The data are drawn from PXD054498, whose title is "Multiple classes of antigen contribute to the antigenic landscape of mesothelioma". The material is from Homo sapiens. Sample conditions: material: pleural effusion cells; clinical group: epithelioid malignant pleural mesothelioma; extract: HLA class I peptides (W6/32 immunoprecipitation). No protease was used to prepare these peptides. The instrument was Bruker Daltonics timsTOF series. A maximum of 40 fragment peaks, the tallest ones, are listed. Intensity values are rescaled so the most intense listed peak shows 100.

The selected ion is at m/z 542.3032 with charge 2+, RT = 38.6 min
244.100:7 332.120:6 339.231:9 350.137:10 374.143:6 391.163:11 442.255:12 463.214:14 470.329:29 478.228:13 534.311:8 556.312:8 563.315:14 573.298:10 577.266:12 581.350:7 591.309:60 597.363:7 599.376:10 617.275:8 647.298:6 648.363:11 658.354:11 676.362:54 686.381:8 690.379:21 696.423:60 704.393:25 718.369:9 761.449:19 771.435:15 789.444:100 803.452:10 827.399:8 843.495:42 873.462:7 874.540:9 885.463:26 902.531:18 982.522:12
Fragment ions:
332.12: DSF-H2O internal
350.14: DSF internal
463.21: DSFL internal
478.23: KDSF internal
648.36: a(6)
658.35: b(6)-H2O
676.36: b(6)
761.45: a(7)
771.44: b(7)-H2O
789.44: b(7)
874.54: a(8)
885.46: y(7)
902.53: b(8)
Best candidate: VVKDSFLLY (prob. 0.99)
PTMs: none
Chemical formula: C53H82N10O14
Monoisotopic mass: 1082.6012 Da
Matched intensity: 42%
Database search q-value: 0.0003
Protein match: Phospholipase D2 (PLD2, O14939)
Order not shown by the fragments: K3-F6